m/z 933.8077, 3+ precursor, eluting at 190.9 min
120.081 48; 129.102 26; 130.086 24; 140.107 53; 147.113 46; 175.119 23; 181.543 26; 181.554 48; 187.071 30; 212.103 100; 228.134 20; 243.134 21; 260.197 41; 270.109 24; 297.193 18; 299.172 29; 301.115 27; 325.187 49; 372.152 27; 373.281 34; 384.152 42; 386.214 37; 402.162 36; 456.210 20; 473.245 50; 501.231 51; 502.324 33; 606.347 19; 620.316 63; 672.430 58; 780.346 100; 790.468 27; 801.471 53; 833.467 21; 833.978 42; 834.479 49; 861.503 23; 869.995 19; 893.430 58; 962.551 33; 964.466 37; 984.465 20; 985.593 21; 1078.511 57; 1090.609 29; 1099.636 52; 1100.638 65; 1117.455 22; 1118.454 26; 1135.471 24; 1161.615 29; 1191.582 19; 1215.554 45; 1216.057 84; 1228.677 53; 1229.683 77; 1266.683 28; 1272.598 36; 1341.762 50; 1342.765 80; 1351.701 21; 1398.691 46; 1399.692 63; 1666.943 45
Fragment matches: y1 +K = 147.11, y2 +L = 260.20, y3 +L = 373.28, y4 +E = 502.32, y6 +GL = 672.43, y7 +E = 801.47, y8 +K[+56.0262] = 985.59, y9 +N = 1099.64, y10 +E = 1228.68, y11 +L = 1341.76, y14(2+) +PNI = 833.47, b2 +DA = 187.07, b4 +TN = 402.16, b5 +V = 501.23, y1-H2O = 129.10, y1-NH3 = 130.09, b3-H2O = 270.11, b4-H2O = 384.15, int. PNI = 325.19, immonium F = 120.08, y9 iso1 = 1100.64, y10 iso1 = 1229.68, y11 iso1 = 1342.77
Potential peptides:
1) DATNVGDEGGFAPNILENK[+56.0262]EGLELLK, 90%
Modifications: propionylation on K19
Formula: C122H195N31O44
Monoisotopic mass: 2798.3974 Da
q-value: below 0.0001
Protein: Alpha-enolase (ENO1, P06733)

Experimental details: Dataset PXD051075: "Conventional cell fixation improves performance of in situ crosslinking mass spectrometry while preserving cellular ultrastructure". Species in the dataset: Escherichia coli and Homo sapiens. Experimental condition: strain: A549; material: cells; treatment: no fixation; dose: 1 mM labeling reagent; time: 30 min labeling; medium: Ham's F-12K with 10% FBS. Proteolytic enzyme: trypsin. Acquisition: HCD on Orbitrap Eclipse.